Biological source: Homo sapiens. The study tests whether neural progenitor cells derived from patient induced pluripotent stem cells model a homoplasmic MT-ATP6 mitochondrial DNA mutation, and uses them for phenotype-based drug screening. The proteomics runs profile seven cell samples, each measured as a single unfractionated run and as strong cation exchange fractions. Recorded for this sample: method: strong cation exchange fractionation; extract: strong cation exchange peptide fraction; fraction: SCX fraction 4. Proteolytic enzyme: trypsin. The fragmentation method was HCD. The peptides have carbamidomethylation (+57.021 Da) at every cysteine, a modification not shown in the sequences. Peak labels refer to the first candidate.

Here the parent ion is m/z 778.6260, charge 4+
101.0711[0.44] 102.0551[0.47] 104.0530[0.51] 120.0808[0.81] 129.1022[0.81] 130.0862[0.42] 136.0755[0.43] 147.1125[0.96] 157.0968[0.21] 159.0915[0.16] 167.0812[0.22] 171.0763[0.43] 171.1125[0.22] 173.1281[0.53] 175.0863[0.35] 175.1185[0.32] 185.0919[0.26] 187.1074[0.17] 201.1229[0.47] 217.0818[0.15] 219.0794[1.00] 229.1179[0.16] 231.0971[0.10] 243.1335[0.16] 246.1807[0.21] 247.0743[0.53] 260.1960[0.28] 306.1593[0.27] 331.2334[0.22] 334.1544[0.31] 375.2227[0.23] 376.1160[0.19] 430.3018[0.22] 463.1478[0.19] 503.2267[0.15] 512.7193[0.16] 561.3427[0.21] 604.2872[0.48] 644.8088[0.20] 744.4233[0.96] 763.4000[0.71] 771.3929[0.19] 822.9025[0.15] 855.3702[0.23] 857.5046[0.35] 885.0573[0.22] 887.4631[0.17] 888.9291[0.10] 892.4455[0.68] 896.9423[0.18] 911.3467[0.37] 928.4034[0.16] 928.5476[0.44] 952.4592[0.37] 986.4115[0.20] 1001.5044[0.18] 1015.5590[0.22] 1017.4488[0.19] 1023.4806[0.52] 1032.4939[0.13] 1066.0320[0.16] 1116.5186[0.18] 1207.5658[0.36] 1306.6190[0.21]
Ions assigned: 147.1125 = y1 +K | 246.1807 = y2 +V | 430.3018 = y4 +AL | 561.3427 = y5 +M | 763.4000 = y7 +SD | 892.4455 = y8 +E | 1023.4806 = y9 +M | 1207.5658 = y11 +PS | 604.2872 = y11^2+ | 247.0743 = b2 +DM | 376.1160 = b3 +E | 463.1478 = b4 +S | 1017.4488 = b9 | 1116.5186 = b10 +V | 822.9025 = b15^2+ | 952.4592 = b17^2+ +MQ | 129.1022 = y1-18 | 130.0862 = y1-17 | 219.0794 = a2 | 503.2267 = KDMQ internal | 101.0711 = immonium Q | 102.0551 = immonium E | 104.0530 = immonium M
Putative IDs:
  DMESPTKLDVTLAKDMQPSMESDMALVK as its M+1 isotope (confidence 90%)
Modified residues: none
Chemical formula: C130H220N32O47S4
Monoisotopic mass: 3109.4691 Da
Backbone bonds with an ion: 14 of 27
Source protein: Microtubule-associated protein 4 (MAP4, P27816)
Organism: Homo sapiens
Precursor neutral mass: 3110.475 Da (M+1 peak)
Order not fixed by the main ion series: D1-M2, P5-D9, T11-D15, M16-Q17, P18-S19, S22-D23, A25-L26